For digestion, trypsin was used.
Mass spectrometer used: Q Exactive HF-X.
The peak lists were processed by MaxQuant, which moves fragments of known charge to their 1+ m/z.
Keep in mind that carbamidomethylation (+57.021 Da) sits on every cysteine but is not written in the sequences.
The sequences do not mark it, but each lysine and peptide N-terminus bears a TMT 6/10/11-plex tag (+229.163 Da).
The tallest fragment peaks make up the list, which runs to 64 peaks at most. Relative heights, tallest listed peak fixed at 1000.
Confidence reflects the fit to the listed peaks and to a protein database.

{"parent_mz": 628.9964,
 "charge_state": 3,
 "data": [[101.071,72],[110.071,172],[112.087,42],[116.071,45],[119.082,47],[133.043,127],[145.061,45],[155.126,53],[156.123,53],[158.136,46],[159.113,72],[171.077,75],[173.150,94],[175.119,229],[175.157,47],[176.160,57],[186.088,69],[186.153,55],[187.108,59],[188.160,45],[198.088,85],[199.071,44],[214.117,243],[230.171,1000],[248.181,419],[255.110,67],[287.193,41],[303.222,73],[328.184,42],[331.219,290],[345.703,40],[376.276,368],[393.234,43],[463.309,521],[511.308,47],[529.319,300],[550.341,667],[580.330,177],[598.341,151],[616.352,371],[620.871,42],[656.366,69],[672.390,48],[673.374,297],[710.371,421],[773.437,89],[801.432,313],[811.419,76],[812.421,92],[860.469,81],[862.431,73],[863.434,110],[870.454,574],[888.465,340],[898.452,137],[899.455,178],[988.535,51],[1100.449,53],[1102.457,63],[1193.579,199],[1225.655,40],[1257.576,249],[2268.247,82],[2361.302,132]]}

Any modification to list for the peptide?
No.

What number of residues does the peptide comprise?
Peptide length = 14 residues.

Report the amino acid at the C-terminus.
K (lysine).

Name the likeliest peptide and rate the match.
TPTSGQSVSTCSSK (confidence 99%)

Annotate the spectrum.
imm(Q): 101.071
imm(C(cam)): 133.043
internal SG: 145.061
internal SV-CO: 159.113
internal GQ: 186.088
internal SV: 187.108
whole tag: 230.171
a1: 303.222
b1: 331.219
y1: 376.276
y2: 463.309
b3-H2O: 511.308
b3: 529.319
y3: 550.341
b4-H2O: 598.341
b4: 616.352
b5: 673.374
y4: 710.371
a6: 773.437
b6: 801.432
y5: 811.419
a7: 860.469
b7-H2O: 870.454
b7: 888.465
y6: 898.452

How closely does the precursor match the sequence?
Compared with the calculated m/z (628.9961), the error amounts to +0.5 ppm.

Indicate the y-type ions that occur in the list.
y1, y2, y3, y4, y5 and y6.